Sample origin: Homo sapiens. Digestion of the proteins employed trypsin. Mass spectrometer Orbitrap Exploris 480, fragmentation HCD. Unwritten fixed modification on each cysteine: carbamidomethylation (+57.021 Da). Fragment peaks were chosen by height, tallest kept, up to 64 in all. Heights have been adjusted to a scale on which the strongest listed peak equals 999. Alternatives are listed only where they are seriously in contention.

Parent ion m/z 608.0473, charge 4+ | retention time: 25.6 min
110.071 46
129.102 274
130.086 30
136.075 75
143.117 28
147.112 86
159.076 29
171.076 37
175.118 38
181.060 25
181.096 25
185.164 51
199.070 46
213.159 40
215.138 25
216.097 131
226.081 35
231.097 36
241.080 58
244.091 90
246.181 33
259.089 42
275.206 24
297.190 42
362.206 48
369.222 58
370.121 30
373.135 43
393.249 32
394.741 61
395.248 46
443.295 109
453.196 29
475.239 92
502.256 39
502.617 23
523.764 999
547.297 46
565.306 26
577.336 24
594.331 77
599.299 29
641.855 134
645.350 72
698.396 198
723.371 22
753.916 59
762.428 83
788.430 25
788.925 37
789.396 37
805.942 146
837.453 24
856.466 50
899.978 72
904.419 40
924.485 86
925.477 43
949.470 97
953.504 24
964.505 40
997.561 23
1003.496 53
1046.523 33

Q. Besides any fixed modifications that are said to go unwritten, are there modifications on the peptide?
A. No reportable modification.

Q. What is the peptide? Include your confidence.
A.
1) NEEEESTSQIERPLSQEPAKK - 99%

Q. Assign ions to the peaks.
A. y1-18 at 129.10, y1-17 at 130.09, y1 at 147.11, a2 at 216.10, b2-18 at 226.08, b2 at 244.09, y2 at 275.21, int. PAK at 297.19, b3 at 373.14, y4 at 443.30, y10(2+) at 577.34, y11(2+) at 641.86, y12(2+) at 698.40, y13-17(2+) at 753.92, y13(2+) at 762.43, y14(2+) at 805.94, y15(2+) at 856.47, y16(2+) at 899.98, y17(2+) at 964.51, y9 at 997.56
Probable co-eluting peptide: LVVDSHVQYR (2+, m/z 608.32): y1 at 175.12, b2 at 213.16, y4 at 565.31, y6 at 789.40, y7 at 904.42, y8 at 1003.50